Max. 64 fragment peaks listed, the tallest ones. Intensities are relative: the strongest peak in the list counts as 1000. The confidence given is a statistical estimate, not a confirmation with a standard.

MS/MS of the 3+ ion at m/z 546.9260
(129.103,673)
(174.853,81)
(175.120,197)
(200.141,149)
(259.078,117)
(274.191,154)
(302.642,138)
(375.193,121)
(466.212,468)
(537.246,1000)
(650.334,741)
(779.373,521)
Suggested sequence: AKEM[+15.9949]QQQELAQM[+31.9898]R 85% / another sequence or form 15%
Molecular formula: C64H111N21O25S2
Mass error: +3.7 ppm
Share of listed intensity explained: 74%
Cleavages seen: 7 of 12
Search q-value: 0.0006
Species: Homo sapiens
Observed mass: 1637.756 Da
Assigned peaks: y4+ (537.246) | y5+ (650.334) | y6+ (779.373) | y3+ (466.212) | y1+ (175.120) | b2+ (200.141) | b5++ (302.642)

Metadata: Derived from Homo sapiens. Experimental condition: strain: Flp-In T-REx HEK293; material: cell lysate; genotype: stable expression of EGFP-CALCOCO1; treatment: bait: EGFP-CALCOCO1; extract: GFP immunoprecipitate. Protein cleavage by trypsin. Fragmentation was carried out by HCD, with Q Exactive as the instrument.